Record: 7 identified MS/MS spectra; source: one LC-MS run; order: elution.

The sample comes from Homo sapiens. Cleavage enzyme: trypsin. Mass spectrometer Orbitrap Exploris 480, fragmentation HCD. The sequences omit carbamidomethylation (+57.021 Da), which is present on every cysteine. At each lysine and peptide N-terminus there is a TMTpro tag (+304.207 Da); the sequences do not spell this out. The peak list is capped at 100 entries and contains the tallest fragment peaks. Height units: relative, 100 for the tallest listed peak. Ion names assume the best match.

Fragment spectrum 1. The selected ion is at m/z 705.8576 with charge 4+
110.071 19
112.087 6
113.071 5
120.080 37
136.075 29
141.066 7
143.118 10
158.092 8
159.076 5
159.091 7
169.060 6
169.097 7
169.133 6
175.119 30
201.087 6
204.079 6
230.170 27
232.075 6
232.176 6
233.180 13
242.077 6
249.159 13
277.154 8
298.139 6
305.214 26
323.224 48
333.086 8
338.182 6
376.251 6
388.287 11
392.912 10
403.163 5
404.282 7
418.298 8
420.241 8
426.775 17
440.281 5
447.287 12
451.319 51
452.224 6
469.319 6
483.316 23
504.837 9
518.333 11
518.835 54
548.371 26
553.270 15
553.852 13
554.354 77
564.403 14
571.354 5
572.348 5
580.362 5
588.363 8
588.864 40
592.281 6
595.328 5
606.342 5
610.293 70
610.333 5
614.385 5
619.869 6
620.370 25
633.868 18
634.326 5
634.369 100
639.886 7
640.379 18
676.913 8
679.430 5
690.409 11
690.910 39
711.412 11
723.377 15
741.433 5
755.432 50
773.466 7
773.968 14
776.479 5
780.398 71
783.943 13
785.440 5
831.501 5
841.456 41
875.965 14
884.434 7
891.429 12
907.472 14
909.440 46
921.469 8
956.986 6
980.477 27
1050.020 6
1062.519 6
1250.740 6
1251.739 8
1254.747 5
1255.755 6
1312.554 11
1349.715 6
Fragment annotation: immonium R-NH3 at 112.087, immonium Y at 136.075, internal-GT-H2O at 141.066, y(1)-NH3 at 158.092, internal-GT at 159.076, y(1) at 175.119, internal-AE at 201.087, internal-AC-CO at 204.079, internal-AC at 232.075, whole tag at 305.214, y(2) at 338.182, internal-CLE at 403.163, b(1) at 420.241, b(2)++ at 426.775, y(3) at 452.224, b(3)++ at 483.316, b(4)++ at 518.835, y(4) at 553.270, b(5)++ at 554.354, y(5)-H2O at 592.281, y(5) at 610.293, b(6)++ at 634.369, b(7)++ at 690.910, y(6) at 723.377, b(8)++ at 755.432, y(7) at 780.398, b(9)++ at 783.943, y(8)-H2O at 891.429, y(8) at 909.440, y(9) at 980.477
Sequence: DKLAACLEGNCAEGLGTNYR
Posterior probability: 0.99

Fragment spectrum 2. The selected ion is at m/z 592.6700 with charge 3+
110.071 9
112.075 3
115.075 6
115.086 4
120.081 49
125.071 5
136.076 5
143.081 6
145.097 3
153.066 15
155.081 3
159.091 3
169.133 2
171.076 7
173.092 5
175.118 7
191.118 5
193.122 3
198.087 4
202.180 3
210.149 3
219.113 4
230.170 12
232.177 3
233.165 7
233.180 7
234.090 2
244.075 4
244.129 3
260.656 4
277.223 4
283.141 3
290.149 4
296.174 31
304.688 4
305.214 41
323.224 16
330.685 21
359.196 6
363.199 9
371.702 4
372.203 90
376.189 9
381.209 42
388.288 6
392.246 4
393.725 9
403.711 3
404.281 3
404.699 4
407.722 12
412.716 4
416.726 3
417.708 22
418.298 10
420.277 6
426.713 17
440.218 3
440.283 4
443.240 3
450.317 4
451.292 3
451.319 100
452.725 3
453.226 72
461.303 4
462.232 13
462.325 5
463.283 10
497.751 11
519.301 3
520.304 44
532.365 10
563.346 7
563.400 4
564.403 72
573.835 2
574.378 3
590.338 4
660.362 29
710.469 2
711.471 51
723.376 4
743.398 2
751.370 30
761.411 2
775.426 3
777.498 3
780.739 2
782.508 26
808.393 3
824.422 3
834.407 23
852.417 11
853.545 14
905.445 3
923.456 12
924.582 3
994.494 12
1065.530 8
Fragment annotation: immonium F at 120.081, internal-TAA at 244.129, internal-AAF at 290.149, whole tag at 305.214, b(1) at 392.246, y(1) at 451.319, b(2) at 463.283, b(3) at 520.304, y(2) at 564.403, y(3) at 711.471, a(5) at 723.376, b(5) at 751.370, y(4) at 782.508, a(6) at 824.422, b(6)-H2O at 834.407, b(6) at 852.417, y(5) at 853.545, b(7)-H2O at 905.445, b(7) at 923.456, y(6) at 924.582, b(8) at 994.494, b(9) at 1065.530
Sequence: SAGACTAAAFLK
Posterior probability: 0.99

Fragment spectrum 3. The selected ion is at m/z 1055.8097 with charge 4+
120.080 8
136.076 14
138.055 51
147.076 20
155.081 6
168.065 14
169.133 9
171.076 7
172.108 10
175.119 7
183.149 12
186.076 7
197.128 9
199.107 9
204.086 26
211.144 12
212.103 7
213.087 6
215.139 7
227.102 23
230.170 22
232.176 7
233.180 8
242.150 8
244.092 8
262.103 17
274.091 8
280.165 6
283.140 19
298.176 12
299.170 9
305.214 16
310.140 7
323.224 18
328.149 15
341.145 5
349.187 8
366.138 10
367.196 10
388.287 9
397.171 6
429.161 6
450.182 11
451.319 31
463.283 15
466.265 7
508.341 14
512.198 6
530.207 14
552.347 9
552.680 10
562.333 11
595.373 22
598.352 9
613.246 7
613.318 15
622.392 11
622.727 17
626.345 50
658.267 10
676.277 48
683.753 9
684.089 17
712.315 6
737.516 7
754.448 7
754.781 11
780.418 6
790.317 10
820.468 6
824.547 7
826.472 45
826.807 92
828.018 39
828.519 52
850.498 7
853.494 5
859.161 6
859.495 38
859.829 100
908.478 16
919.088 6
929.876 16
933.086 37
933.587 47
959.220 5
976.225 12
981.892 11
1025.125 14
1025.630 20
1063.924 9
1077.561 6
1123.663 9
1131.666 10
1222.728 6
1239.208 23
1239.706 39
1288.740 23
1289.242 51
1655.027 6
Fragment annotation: y(1) at 147.076, y(2)-H2O at 244.092, y(2) at 262.103, internal-LPS-H2O at 280.165, internal-LPS at 298.176, whole tag at 305.214, internal-PET-H2O at 310.140, internal-PET at 328.149, internal-ENP at 341.145, internal-PSPD at 397.171, internal-PDTD at 429.161, y(4) at 450.182, internal-PETSD at 530.207, b(7)+++ at 552.347, b(7)+++ iso1 at 552.680, b(5)++ at 562.333, internal-PSPDTD at 613.246, internal-PLSSVE at 613.318, b(9)+++ at 622.392, b(9)+++ iso1 at 622.727, y(6)-H2O at 658.267, y(6) at 676.277, b(11)+++ at 683.753, b(11)+++ iso1 at 684.089, b(1) at 737.516, b(13)+++ at 754.448, b(13)+++ iso1 at 754.781, y(7) at 790.317, b(2) at 824.547, b(15)+++ at 826.472, b(15)+++ iso1 at 826.807, b(7)++ at 828.018, b(7)++ iso1 at 828.519, b(16)+++ at 859.495, b(16)+++ iso1 at 859.829, b(9)++ at 933.086, b(9)++ iso1 at 933.587, b(11)++ at 1025.125, b(11)++ iso1 at 1025.630, b(5) at 1123.663, b(6) at 1222.728, b(15)++ at 1239.208, b(15)++ iso1 at 1239.706, b(16)++ at 1288.740, b(16)++ iso1 at 1289.242, b(7) at 1655.027
Sequence: KSPSDVKPLPSPDTDVPLSSVEIENPETSDQ
Posterior probability: 0.99

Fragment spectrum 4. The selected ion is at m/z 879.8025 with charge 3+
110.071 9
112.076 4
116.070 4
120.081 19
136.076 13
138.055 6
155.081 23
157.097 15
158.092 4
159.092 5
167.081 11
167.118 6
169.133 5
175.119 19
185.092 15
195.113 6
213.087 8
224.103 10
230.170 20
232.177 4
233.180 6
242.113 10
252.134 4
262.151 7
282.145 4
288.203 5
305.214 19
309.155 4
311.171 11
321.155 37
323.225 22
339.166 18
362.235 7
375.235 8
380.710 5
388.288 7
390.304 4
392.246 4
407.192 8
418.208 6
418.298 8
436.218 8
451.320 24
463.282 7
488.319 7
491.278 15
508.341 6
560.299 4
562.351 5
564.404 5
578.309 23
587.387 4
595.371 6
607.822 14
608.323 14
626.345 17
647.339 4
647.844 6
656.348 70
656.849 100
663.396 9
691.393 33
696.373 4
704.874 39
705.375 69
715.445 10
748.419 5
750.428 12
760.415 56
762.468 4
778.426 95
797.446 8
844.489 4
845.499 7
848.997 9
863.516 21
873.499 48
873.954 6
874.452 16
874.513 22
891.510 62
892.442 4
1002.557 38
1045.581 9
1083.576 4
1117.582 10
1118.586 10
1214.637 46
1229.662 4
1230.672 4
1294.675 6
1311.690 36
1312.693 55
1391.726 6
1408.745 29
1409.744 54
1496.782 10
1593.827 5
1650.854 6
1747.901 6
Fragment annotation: internal-PG at 155.081, internal-PS-CO at 157.097, y(1)-NH3 at 158.092, internal-PS-H2O at 167.081, internal-PP-CO at 167.118, y(1) at 175.119, internal-PS at 185.092, internal-PP at 195.113, internal-PD at 213.087, internal-GPS-H2O at 224.103, internal-GPS at 242.113, internal-PGP at 252.134, y(2) at 262.151, internal-PSP at 282.145, whole tag at 305.214, internal-PGPS at 339.166, b(1) at 362.235, y(3) at 375.235, internal-PPPD at 407.192, internal-PGPSP at 436.218, a(2) at 463.282, y(4) at 488.319, b(2) at 491.278, b(3)-H2O at 560.299, b(3) at 578.309, y(5) at 587.387, y(11)++ at 607.822, y(11)++ iso1 at 608.323, y(12)-H2O++ at 647.339, y(12)++ at 656.348, y(12)++ iso1 at 656.849, a(4) at 663.396, b(4) at 691.393, y(13)++ at 704.874, y(6) at 715.445, a(5) at 750.428, b(5)-H2O at 760.415, b(5) at 778.426, y(7) at 844.489, a(6) at 863.516, b(6)-H2O at 873.499, y(17)++ at 873.954, b(6) at 891.510, y(9) at 1002.557, b(8) at 1045.581, y(10) at 1117.582, y(10) iso1 at 1118.586, y(11) at 1214.637, b(10) at 1229.662, b(10) iso1 at 1230.672, y(12) at 1311.690, y(12) iso1 at 1312.693, y(13)-NH3 at 1391.726, y(13) at 1408.745
Sequence: GESLSLPGPSPPPDGTEQVIISR
Posterior probability: 0.99

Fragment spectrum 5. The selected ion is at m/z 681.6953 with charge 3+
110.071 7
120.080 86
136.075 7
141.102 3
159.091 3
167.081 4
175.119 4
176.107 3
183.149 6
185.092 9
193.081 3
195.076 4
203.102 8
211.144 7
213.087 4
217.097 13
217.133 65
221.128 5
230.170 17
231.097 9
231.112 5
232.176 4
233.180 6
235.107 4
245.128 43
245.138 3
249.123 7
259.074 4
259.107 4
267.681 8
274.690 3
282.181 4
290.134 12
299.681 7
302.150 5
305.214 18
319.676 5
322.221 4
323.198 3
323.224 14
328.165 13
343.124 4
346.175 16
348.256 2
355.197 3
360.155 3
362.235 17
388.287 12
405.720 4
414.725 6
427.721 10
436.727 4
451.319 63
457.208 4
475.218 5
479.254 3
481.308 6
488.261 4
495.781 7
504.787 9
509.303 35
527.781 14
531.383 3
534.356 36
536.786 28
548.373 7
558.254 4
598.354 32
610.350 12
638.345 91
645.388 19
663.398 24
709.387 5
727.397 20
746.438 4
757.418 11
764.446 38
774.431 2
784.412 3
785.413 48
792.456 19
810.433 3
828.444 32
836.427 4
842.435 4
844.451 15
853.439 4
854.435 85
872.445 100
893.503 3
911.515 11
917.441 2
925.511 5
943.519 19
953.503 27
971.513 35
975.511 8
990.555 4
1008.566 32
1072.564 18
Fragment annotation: immonium F at 120.080, internal-TE-CO at 203.102, internal-TE-H2O at 213.087, internal-FS-H2O at 217.097, internal-PF-CO at 217.133, internal-FT-CO at 221.128, internal-TE at 231.097, internal-FT-H2O at 231.112, internal-FS at 235.107, internal-PF at 245.128, internal-FT at 249.123, y(2)-CH4SO++ at 267.681, y(2)++ at 299.681, whole tag at 305.214, internal-PFT-H2O at 328.165, internal-PFT at 346.175, y(3)-H2O++ at 355.197, b(1) at 362.235, y(4)-H2O++ at 405.720, y(4)++ at 414.725, y(1) at 451.319, internal-PFTE at 475.218, y(5)-H2O++ at 479.254, a(2) at 481.308, y(5)++ at 488.261, y(6)-CH4SO++ at 504.787, b(2) at 509.303, y(6)-H2O++ at 527.781, y(2)-CH4SO at 534.356, y(6)++ at 536.786, y(2) at 598.354, a(3) at 610.350, b(3) at 638.345, y(3)-CH4SO at 663.398, y(3)-H2O at 709.387, y(3) at 727.397, a(4) at 757.418, y(4)-CH4SO at 764.446, b(4) at 785.413, y(4)-H2O at 810.433, y(4) at 828.444, a(5) at 844.451, b(5)-H2O at 854.435, b(5) at 872.445, y(5)-CH4SO at 911.515, a(6) at 943.519, b(6)-H2O at 953.503, b(6) at 971.513, y(5) at 975.511, y(6)-CH4SO at 1008.566, y(6) at 1072.564
Sequence: GFEFSVPFTEM[Oxidation]K
Posterior probability: 0.99

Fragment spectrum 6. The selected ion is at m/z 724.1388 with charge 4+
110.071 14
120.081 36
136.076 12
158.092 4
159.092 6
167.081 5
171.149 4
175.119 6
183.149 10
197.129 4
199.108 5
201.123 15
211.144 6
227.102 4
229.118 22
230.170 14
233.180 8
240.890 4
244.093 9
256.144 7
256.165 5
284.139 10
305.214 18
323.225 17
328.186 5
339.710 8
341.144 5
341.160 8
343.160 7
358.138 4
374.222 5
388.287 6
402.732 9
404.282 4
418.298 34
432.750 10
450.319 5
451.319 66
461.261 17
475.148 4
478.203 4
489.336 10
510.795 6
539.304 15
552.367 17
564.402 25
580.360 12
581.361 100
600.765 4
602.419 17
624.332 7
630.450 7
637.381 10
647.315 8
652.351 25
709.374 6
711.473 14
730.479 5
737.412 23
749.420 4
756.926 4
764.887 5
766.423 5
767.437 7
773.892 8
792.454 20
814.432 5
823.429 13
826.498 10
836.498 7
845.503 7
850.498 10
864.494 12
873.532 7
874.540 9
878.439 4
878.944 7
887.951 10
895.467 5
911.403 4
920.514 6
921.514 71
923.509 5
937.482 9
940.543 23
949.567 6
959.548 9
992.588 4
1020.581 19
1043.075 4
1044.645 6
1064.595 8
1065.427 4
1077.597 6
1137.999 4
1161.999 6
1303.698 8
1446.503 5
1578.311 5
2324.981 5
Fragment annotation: immonium H at 110.071, immonium F at 120.081, immonium Y at 136.076, immonium W at 159.092, internal-PE-CO at 199.108, internal-VE-CO at 201.123, internal-PE at 227.102, internal-VE at 229.118, internal-EN at 244.093, internal-PW-CO at 256.144, internal-GVV at 256.165, internal-PW at 284.139, whole tag at 305.214, internal-VVE at 328.186, internal-ENP at 341.144, internal-PWG at 341.160, internal-VEN at 343.160, b(1) at 418.298, y(1) at 451.319, internal-NPEH at 478.203, y(6)++ at 539.304, y(2) at 564.402, b(2) at 581.361, y(8)++ at 652.351, y(9)++ at 709.374, y(3) at 711.473, y(10)-H2O++ at 764.887, y(10)++ at 773.892, y(11)++ at 823.429, y(4) at 826.498, a(4) at 836.498, b(4) at 864.494, y(12)-H2O++ at 878.944, y(12)++ at 887.951, b(5) at 921.514, y(5)-NH3 at 923.509, y(13)++ at 937.482, y(5) at 940.543, a(6) at 992.588, b(6) at 1020.581, y(6) at 1077.597, y(8) at 1303.698
Sequence: LYPWGVVEVENPEHNDFLK
Posterior probability: 0.99

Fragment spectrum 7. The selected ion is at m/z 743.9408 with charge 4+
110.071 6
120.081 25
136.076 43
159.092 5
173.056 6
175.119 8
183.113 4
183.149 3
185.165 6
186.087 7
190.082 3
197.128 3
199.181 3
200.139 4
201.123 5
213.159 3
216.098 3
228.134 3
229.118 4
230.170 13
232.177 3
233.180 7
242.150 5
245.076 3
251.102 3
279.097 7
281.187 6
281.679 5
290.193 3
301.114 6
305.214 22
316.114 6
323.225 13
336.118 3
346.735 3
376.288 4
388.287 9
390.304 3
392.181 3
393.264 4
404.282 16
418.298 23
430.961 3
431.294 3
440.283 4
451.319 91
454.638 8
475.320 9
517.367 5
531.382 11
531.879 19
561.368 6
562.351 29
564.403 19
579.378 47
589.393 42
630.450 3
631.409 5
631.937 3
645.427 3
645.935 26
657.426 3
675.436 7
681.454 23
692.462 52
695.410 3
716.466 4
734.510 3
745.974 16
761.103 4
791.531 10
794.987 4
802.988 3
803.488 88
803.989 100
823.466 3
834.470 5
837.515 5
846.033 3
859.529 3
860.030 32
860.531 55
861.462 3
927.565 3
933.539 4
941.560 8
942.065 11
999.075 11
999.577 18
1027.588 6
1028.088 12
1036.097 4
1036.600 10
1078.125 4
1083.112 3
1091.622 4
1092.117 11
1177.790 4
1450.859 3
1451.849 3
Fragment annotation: immonium Y at 136.076, internal-DG at 173.056, internal-IV-CO at 185.165, internal-GQ at 186.087, internal-QV-CO at 200.139, internal-DL-CO at 201.123, internal-IV at 213.159, internal-QV at 228.134, internal-DL at 229.118, internal-LQ at 242.150, internal-ED at 245.076, internal-YD-CO at 251.102, internal-YD at 279.097, y(2)-NH3++ at 281.679, y(2)++ at 290.193, internal-DGQ at 301.114, whole tag at 305.214, internal-AED at 316.114, internal-YDG at 336.118, y(3)++ at 346.735, a(1) at 390.304, internal-DLY at 392.181, b(1) at 418.298, y(1) at 451.319, b(2) at 531.382, b(4)++ at 531.879, y(2)-H2O at 561.368, y(2)-NH3 at 562.351, y(2) at 579.378, b(5)++ at 589.393, b(3) at 630.450, b(6)++ at 645.935, y(3)-NH3 at 675.436, b(7)++ at 681.454, y(3) at 692.462, b(8)++ at 745.974, y(4) at 791.531, b(9)++ at 803.488, b(9)++ iso1 at 803.989, b(10)++ at 860.030, b(10)++ iso1 at 860.531, b(11)++ at 941.560, b(11)++ iso1 at 942.065, b(12)++ at 999.075, b(12)++ iso1 at 999.577, b(13)++ at 1027.588, b(13)++ iso1 at 1028.088
Sequence: IIVKDLAEDLYDGQVLQK
Posterior probability: 0.99